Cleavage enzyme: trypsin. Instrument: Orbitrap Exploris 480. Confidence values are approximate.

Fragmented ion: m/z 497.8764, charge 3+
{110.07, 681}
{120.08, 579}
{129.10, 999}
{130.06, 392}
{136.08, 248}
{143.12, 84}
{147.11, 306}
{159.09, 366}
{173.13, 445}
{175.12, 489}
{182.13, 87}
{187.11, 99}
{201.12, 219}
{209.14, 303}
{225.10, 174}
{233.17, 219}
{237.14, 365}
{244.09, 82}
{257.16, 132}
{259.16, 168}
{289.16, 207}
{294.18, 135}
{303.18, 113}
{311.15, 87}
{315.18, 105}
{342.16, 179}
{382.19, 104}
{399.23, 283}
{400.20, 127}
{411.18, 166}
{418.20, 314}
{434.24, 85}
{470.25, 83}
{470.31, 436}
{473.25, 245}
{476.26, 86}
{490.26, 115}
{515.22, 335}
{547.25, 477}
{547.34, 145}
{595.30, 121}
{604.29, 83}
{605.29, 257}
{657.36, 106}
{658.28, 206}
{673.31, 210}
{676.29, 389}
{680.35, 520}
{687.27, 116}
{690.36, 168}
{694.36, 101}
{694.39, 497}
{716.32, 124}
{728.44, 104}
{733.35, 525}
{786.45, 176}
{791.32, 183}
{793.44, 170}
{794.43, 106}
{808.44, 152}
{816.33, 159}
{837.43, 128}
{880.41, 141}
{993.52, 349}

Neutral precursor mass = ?
Applying (m/z − 1.00728) × 3 yields 1490.607 Da.

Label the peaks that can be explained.
175.12 is y1 +R; 289.16 is y2 +N; 418.20 is y3 +E; 547.25 is y4 +E; 676.29 is y5 +E; 791.32 is y6 +D; 237.14 is b2 +HV; 400.20 is b3 +Y; 515.22 is b4 +D; 816.33 is b6 +WD; 658.28 is y5-H2O; 382.19 is b3-H2O; 209.14 is a2; 110.07 is imm. H; 136.08 is imm. Y; 159.09 is imm. W

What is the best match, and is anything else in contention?
HVYDWDEEENR, probability 0.99